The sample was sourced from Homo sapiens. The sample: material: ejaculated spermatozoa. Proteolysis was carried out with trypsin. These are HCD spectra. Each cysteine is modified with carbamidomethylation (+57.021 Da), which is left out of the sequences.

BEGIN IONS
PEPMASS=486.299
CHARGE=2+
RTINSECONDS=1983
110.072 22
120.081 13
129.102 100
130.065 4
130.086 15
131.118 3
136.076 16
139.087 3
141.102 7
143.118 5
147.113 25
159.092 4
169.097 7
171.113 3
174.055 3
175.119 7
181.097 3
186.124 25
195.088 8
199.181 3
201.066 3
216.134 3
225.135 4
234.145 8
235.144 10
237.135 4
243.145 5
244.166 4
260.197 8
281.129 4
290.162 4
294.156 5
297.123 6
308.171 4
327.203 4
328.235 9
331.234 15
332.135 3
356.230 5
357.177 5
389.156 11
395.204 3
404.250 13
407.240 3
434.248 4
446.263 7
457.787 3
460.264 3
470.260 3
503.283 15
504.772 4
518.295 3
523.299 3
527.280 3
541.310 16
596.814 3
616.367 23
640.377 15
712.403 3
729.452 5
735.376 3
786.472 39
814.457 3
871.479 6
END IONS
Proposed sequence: GKGILGN[Deamidated]AIK
Posterior probability: 0.99
Not ruled out: nothing close
Molecular formula: C43H78N12O13; Matched intensity: 55%; Cleavages seen: 9 of 9; Protein match: Phospholipid hydroperoxide glutathione peroxidase GPX4 (GPX4, P36969); Residues: 153-162
Ion assignments: 129.102: y1-H2O | 786.472: y8 | 186.124: b2 | 147.113: y1 | 616.367: y6 | 331.234: y3 | 503.283: y5 | 130.086: y1-NH3 | 328.235: a4 | 260.197: y2 | 169.097: b2-NH3 | 446.263: y4 | 356.230: b4 | 243.145: b3 | 357.177: internal LGN[Deamidated]A | 729.452: y7 | 225.135: b3-H2O | 712.403: b8 | 457.787: y9^2+